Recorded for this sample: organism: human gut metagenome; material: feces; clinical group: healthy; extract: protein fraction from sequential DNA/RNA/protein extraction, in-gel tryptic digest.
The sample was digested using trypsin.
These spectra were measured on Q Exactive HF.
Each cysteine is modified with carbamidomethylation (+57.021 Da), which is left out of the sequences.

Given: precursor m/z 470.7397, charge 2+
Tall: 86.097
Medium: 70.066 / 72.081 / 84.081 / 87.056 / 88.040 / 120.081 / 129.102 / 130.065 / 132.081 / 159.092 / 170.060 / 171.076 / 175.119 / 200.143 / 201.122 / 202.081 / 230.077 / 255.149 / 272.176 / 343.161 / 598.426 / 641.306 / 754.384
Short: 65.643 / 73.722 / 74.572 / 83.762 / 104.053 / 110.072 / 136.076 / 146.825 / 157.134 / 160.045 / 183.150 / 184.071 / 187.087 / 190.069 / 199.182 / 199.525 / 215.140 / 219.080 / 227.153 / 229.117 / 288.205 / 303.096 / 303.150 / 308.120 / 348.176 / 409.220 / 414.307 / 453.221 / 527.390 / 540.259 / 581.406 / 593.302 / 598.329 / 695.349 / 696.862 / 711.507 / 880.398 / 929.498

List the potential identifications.
WLTMFSR (confident)

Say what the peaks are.
86.097 immonium L/I
104.053 immonium M
120.081 immonium F
159.092 immonium W
175.119 y1
272.176 a2
409.220 y3
540.259 y4
641.306 y5
754.384 y6

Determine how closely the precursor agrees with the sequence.
We calculate m/z 470.7391, so the error is +1.3 ppm.

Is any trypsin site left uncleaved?
Count: 0.

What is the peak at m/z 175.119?
The annotation at m/z 175.119 is y1, which stands for the last residue (R), charge 1+.

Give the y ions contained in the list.
y1, y3, y4, y5 and y6.